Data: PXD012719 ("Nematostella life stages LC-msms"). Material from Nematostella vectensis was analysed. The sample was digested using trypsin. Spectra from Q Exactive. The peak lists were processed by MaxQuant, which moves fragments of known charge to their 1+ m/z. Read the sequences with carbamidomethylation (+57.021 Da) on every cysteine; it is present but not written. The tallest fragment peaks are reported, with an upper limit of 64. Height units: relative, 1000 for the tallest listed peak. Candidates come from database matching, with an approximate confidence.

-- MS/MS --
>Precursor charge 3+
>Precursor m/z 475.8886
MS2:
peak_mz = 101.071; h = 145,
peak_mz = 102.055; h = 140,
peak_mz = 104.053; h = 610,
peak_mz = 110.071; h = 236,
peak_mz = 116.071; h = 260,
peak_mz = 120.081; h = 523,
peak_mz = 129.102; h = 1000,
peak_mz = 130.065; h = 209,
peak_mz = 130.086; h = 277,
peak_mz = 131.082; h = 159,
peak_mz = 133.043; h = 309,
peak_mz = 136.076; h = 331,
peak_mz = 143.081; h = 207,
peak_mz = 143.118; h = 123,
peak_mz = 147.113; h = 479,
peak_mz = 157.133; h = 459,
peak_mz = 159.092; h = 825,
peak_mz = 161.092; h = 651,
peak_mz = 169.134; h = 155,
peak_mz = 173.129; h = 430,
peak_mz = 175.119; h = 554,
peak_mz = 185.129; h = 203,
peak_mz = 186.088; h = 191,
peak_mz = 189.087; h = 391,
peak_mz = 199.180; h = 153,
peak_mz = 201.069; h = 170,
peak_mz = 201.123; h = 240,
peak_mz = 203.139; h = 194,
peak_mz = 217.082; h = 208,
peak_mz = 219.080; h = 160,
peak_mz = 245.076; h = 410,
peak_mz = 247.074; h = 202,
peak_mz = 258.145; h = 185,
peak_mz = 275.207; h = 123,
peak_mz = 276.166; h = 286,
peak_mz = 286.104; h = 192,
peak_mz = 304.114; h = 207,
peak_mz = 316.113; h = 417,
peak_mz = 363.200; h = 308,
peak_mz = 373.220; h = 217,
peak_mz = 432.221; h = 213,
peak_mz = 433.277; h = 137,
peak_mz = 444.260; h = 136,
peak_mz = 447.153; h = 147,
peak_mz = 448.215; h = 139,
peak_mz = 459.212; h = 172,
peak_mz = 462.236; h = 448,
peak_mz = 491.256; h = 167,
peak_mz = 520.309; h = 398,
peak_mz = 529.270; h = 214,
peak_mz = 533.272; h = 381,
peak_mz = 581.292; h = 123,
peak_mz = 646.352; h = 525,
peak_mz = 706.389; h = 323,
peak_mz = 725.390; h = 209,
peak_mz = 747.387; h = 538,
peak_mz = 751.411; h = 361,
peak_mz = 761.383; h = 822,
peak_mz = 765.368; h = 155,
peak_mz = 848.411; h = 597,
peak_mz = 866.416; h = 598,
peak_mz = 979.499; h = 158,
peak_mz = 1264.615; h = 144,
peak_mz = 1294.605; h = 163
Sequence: MDEAICWSSAKK
Confidence in the match: very strong, 99%
Molecular formula: C60H96N16O20S2; Calculated mass: 1424.6428 Da; Error: +0.8 ppm; Backbone bonds with an ion: 9 of 11; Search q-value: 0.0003; Source protein: Saccharopine dehydrogenase [NAD(+), L-lysine-forming] (NEMVEDRAFT_v1g165768, A7S2W5); Organism: Nematostella vectensis; Stretches of unproven order: E3-A4, S9-A10
Fragment assignments: 147.113 y(1), 275.207 y(2), 433.277 y(4), 520.309 y(5), 706.389 y(6), 866.416 y(7), 979.499 y(8), 1294.605 y(11), 247.074 b(2), 447.153 b(4), 129.102 y(1)-H2O, 130.086 y(1)-NH3, 848.411 y(7)-H2O, 581.292 y(10)-H2O++, 219.080 a(2), 316.113 internal-DEA, 102.055 immonium E, 104.053 immonium M, 133.043 immonium C(cam), 159.092 immonium W